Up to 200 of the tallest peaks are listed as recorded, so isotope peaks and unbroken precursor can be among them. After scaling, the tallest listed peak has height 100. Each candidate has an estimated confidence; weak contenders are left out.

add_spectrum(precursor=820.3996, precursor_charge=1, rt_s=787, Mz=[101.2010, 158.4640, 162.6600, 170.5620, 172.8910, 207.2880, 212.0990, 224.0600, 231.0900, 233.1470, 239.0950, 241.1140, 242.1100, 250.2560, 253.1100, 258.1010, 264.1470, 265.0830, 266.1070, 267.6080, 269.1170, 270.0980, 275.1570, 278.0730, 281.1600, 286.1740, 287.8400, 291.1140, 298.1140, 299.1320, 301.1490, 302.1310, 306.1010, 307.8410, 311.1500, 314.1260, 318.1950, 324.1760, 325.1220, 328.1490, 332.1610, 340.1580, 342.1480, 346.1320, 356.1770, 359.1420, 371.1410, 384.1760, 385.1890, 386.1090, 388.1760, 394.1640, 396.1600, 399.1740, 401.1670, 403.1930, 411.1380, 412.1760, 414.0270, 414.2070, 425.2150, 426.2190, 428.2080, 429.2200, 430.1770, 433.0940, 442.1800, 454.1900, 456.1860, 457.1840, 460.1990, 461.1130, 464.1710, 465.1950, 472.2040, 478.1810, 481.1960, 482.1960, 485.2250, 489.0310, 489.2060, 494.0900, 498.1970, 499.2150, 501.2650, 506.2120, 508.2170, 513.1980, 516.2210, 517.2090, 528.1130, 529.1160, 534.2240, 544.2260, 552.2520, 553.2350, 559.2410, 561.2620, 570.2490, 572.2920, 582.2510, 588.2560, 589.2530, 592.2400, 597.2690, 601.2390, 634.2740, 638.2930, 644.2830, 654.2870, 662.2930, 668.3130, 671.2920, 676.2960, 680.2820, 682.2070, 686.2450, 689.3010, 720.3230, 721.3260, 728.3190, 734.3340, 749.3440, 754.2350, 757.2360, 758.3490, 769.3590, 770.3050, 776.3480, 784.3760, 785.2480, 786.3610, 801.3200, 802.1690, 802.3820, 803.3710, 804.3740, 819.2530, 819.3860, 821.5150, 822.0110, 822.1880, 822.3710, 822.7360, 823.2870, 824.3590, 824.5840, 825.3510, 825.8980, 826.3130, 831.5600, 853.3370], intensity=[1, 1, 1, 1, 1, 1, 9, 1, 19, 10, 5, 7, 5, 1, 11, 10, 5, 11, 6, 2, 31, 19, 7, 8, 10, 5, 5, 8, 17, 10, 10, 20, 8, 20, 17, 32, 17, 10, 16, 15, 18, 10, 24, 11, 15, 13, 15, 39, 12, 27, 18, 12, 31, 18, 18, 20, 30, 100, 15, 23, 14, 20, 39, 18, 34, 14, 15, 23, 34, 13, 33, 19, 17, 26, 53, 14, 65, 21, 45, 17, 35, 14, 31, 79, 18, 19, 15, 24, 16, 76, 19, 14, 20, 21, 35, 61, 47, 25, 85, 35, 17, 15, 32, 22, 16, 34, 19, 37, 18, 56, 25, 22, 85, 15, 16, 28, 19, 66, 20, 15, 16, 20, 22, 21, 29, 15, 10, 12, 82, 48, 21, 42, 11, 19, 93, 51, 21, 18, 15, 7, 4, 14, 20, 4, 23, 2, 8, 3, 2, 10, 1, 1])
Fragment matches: 233.1470 y2 +TL; 231.0900 b2 +TE; 302.1310 b3 +A; 359.1420 b4 +G; 430.1770 b5 +A; 517.2090 b6 +S; 588.2560 b7 +A; 689.3010 b8 +T; 501.2650 y6-H2O; 572.2920 y7-H2O; 412.1760 b5-H2O; 499.2150 b6-H2O; 570.2490 b7-H2O; 671.2920 b8-H2O; 802.3820 prec-H2O; 803.3710 prec-NH3; 258.1010 internal-EAG; 804.3740 prec-NH3 iso1
ID: TEAGASATL
P(correct): 90%
Other possibilities: AEAGTSATL - 10%
More than one sequence is compatible with the scan.
Elemental formula: C33H57N9O15
Mass error: -6.2 ppm
Matched intensity: 25%
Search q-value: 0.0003
Species: Homo sapiens
Neutral mass: 819.392 Da

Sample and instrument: Sample: Homo sapiens. Recorded for this sample: material: pleural effusion cells; clinical group: epithelioid malignant pleural mesothelioma; extract: HLA class I peptides (W6/32 immunoprecipitation). These are peptides measured without any protease digest. The mass spectrometer used for acquisition was Bruker Daltonics timsTOF series.